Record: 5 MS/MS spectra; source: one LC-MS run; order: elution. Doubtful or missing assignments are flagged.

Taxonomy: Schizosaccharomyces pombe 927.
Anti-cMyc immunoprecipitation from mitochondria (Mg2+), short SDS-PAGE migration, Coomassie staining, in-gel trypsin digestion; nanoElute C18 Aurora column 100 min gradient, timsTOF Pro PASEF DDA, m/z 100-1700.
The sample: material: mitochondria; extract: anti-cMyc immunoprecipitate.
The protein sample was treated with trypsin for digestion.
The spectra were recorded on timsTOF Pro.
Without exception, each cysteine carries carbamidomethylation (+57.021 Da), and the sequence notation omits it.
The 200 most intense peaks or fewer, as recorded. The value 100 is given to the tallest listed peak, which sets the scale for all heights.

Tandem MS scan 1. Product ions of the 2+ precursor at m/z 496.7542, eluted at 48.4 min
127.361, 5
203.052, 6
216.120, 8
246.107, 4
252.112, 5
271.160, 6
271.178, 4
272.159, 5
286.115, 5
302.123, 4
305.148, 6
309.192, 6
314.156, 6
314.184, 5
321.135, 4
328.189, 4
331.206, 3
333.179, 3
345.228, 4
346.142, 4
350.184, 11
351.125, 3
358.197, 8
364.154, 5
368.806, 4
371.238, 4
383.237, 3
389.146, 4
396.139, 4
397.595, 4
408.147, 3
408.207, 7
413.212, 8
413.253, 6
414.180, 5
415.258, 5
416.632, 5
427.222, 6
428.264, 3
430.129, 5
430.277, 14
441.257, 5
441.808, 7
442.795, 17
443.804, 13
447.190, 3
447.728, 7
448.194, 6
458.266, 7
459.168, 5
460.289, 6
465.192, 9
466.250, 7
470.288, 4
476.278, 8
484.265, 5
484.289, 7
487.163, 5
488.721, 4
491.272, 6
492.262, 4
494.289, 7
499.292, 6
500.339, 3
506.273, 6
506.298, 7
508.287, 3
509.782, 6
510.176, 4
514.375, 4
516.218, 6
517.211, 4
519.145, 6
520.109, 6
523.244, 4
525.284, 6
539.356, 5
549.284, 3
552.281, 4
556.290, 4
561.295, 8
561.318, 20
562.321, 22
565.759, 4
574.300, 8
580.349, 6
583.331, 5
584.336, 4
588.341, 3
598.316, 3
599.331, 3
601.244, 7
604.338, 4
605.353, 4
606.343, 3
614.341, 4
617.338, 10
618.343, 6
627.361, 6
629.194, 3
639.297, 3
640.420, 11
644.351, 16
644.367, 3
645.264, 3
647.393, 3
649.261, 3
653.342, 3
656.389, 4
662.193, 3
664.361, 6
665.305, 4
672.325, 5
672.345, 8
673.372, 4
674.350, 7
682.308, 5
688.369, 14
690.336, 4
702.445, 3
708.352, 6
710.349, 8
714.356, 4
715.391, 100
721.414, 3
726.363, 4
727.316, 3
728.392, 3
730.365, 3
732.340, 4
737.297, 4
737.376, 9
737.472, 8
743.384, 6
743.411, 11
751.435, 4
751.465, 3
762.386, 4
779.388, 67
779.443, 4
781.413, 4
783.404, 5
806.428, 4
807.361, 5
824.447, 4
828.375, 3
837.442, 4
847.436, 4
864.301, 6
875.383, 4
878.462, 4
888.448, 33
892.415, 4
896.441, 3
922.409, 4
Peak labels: y_3 +VGR 331.206, y_4 +V 430.277, y_5 +M 561.318, y_6 +M[Oxidation] 708.352, y_7 +A 779.388, y_8 +V 878.462, y_3-NH3 314.184, y_4-NH3 413.253, y_6-CH4SO 644.351, y_7-CH4SO 715.391, b_4-H2O 414.180
Candidate sequences:
* NVAM[Oxidation]MVVGR (confident)
Backbone bonds with an ion: 6 of 8 | Measured neutral mass: 991.494 Da | Residues whose order the peaks leave open: V7-R9

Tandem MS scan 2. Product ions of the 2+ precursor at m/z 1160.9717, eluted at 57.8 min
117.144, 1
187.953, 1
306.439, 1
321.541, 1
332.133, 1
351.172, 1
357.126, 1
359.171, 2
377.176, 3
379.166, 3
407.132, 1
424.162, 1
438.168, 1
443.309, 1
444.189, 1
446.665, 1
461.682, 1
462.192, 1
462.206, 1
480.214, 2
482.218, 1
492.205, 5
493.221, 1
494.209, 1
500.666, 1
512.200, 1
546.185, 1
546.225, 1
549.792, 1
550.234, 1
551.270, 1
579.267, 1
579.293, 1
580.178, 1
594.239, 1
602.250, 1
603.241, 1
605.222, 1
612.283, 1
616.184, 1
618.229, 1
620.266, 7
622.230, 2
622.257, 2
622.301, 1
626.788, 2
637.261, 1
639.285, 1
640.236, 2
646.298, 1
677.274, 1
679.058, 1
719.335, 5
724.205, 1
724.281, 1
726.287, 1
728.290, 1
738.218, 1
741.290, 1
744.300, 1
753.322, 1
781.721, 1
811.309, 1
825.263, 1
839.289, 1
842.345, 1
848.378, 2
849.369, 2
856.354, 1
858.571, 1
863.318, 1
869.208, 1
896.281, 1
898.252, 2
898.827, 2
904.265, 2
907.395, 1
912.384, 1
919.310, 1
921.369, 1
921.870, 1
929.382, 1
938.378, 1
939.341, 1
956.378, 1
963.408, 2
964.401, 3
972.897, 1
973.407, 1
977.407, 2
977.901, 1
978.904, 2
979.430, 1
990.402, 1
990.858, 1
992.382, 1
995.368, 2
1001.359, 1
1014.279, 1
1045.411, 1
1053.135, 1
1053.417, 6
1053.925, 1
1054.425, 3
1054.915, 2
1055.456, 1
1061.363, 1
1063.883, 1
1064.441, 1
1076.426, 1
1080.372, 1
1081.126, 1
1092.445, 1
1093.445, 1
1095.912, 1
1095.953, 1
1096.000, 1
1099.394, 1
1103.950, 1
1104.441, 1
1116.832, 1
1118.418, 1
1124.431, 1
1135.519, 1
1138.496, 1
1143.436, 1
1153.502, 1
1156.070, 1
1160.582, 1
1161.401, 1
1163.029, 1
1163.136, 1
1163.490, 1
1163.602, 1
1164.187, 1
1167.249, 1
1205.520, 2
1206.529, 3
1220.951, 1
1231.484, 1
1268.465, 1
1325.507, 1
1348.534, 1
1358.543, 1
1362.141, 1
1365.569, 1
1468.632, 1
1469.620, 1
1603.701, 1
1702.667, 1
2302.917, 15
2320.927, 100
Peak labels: y_3 +DSR 377.176, y_4 +D 492.205, y_5 +Q 620.266, y_6 +V 719.335, y_7 +E 848.378, y_8 +D 963.408, y_9 +E 1092.445, y_10 +L 1205.520, y_11 +C 1365.569, y_15^2 921.369, y_17^2 +YT 1053.417, y_18^2 +T 1103.950, b_3 +NTY 379.166, b_4 +T 480.214, b_5 +C 640.236, b_8 +SQT 956.378, b_11 +CLE 1358.543, y_3-H2O 359.171, y_5-H2O 602.250, y_5-NH3 603.241, y_11-NH3 1348.534, b_4-H2O 462.192, b_5-H2O 622.230, b_8-H2O 938.378, b_8-NH3 939.341, b_9-NH3 1099.394, a_3 351.172, prec 2320.927, y_15^2 M+1 921.870, y_17^2 M+1 1053.925, y_9 M+1 1093.445
Candidate sequences:
* NTYTCSQTCLEDEVQDDSR (confident)
Backbone bonds with an ion: 14 of 18 | Measured neutral mass: 2319.929 Da | Residues whose order the peaks leave open: S6-T8, D17-R19

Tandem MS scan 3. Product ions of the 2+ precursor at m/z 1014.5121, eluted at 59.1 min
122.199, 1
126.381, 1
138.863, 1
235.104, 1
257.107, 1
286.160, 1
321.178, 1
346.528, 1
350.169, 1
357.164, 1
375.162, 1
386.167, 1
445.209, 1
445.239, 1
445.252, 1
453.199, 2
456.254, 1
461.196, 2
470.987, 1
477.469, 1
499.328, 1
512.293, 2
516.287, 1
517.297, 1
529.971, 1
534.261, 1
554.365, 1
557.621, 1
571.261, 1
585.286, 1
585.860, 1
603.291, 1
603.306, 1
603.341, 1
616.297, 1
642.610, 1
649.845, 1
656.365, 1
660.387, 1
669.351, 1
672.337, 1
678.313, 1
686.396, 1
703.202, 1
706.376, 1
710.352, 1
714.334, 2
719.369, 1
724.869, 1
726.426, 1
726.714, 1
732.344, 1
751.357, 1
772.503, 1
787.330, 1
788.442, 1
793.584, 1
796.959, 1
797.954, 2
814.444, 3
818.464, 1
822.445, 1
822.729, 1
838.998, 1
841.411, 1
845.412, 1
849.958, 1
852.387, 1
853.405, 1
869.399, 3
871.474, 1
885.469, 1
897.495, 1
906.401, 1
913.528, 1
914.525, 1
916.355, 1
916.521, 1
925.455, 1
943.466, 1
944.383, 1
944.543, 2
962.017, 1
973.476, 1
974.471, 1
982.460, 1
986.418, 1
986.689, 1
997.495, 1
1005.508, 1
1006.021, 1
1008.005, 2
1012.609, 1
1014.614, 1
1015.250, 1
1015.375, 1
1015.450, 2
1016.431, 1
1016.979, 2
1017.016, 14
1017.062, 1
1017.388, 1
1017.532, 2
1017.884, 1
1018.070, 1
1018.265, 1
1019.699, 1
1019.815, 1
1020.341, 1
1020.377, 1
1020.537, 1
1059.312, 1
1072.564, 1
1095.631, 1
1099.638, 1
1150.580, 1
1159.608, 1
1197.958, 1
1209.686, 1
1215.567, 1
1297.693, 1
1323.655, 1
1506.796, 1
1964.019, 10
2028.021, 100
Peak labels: y_4 445.252, y_5 +A 516.287, y_7 +GI 686.396, y_8 +Q 814.444, y_9 +V 913.528, y_10 +V 1012.609, y_11 +M[Oxidation] 1159.608, b_6 603.291, b_7 +E 732.344, b_8 +H 869.399, b_9 +M[Oxidation] 1016.431, y_11-CH4SO 1095.631, b_5-H2O 456.254, b_6-H2O 585.286, b_7-H2O 714.334, b_11-CH4SO 1150.580, a_8 841.411, prec-H2O^2 1005.508, prec 2028.021, y_9 M+1 914.525
Candidate sequences:
* TGTLTEEHM[Oxidation]VVQGIAGVNR (tentative)
Measured neutral mass: 2027.010 Da

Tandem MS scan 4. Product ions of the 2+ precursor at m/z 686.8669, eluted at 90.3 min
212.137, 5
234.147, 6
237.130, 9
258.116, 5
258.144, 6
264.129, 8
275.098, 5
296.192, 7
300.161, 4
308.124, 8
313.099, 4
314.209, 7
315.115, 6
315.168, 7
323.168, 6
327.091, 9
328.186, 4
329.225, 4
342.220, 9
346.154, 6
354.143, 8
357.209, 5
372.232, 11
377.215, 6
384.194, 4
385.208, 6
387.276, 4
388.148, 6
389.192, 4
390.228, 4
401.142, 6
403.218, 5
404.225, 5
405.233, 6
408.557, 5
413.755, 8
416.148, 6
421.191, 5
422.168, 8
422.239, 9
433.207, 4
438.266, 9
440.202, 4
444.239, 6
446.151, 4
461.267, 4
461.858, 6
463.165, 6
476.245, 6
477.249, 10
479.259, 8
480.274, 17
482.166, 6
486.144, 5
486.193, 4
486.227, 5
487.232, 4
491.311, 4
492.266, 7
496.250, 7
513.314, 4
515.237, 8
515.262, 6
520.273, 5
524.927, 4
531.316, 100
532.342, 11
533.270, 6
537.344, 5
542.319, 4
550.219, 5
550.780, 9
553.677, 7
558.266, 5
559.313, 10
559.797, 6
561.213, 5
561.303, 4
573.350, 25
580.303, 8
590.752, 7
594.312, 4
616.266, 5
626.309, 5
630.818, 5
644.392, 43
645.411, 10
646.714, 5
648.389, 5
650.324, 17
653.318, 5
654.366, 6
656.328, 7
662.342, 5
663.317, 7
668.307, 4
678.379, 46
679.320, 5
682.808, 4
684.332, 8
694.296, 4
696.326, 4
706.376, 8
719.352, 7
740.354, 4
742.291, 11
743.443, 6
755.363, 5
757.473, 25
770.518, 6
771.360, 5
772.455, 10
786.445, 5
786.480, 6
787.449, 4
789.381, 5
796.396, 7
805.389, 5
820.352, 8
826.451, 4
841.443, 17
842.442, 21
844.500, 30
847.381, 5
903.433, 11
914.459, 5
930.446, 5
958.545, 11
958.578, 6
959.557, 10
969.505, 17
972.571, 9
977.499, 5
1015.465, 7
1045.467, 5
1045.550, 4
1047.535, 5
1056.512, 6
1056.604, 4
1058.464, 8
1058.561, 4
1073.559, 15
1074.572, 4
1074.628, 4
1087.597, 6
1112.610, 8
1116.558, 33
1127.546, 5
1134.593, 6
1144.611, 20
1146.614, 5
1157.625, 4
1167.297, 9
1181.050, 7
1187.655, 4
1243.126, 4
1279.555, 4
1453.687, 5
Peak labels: y_3 +VLR 387.276, y_4 +W 573.350, y_5 +A 644.392, y_6 +I 757.473, y_7 +S 844.500, y_8 +N 958.545, y_9 +D 1073.559, y_10 +A 1144.611, b_3 +DIA 300.161, b_6 +DNS 616.266, y_7-H2O^2 413.755, y_8 M+1 959.557, y_9 M+1 1074.572
Candidate sequences:
* DIADNSIAWVLR (confident)
Backbone bonds with an ion: 8 of 11 | Measured neutral mass: 1371.719 Da | Residues whose order the peaks leave open: D1-I2, V10-R12
Another precursor seems to contribute: GSIFQYFPSLSK (2+), giving y_2 234.147, b_3 258.144, y_5 531.316, b_5 533.270, y_6 678.379, y_7 841.443, y_8 969.505

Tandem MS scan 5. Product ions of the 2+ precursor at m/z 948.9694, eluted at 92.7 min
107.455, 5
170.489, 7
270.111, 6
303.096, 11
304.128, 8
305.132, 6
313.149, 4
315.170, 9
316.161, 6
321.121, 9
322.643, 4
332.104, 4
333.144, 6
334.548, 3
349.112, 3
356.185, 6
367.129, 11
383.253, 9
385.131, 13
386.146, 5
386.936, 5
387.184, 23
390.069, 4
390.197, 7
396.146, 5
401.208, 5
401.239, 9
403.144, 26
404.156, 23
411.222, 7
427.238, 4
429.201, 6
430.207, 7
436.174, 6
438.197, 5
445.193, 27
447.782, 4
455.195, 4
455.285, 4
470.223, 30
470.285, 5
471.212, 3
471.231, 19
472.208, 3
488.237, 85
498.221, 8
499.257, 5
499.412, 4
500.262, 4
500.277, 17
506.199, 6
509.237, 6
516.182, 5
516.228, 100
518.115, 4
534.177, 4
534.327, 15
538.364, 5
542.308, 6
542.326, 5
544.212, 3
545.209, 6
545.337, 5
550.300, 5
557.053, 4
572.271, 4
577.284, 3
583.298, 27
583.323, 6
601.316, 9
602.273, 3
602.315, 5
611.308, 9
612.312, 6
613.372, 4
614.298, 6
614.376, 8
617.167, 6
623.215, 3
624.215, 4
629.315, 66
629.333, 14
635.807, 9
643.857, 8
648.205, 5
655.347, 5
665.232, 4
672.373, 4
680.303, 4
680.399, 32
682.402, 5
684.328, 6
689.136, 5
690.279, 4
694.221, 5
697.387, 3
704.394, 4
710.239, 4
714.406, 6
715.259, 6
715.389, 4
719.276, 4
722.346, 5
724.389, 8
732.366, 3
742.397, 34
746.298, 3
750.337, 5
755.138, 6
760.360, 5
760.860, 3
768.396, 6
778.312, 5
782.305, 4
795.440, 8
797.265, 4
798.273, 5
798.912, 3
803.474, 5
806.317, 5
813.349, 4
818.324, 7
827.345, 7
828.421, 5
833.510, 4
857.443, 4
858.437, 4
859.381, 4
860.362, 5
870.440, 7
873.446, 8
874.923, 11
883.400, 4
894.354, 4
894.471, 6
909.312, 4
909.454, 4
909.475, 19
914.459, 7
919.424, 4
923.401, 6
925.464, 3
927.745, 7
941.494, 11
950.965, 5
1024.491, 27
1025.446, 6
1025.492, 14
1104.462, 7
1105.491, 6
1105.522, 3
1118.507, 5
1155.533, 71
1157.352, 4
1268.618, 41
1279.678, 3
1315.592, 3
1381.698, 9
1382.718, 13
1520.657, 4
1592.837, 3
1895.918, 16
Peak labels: y_6 680.399, y_8 +DN 909.475, y_9 +D 1024.491, y_10 +M 1155.533, y_11 +L 1268.618, y_12 +I 1381.698, b_4 403.144, b_5 +I 516.228, b_6 +I 629.315, b_7 +L 742.397, b_8 +M 873.446, b_3-H2O 270.111, b_4-H2O 385.131, b_5-H2O 498.221, b_6-H2O 611.308, b_7-H2O 724.389, b_14-H2O 1520.657, a_5 488.237, a_6 601.316, a_7 714.406, int ASDI 387.184, int DIIL 455.285, a_6 M+1 602.315, b_6-H2O M+1 612.312, y_9 M+1 1025.492
Candidate sequences:
* EASDIILMDDNFSSIVK (fairly confident)
Backbone bonds with an ion: 7 of 16 | Measured neutral mass: 1895.924 Da | Residues whose order the peaks leave open: E1-D4, D10-N11, F12-K17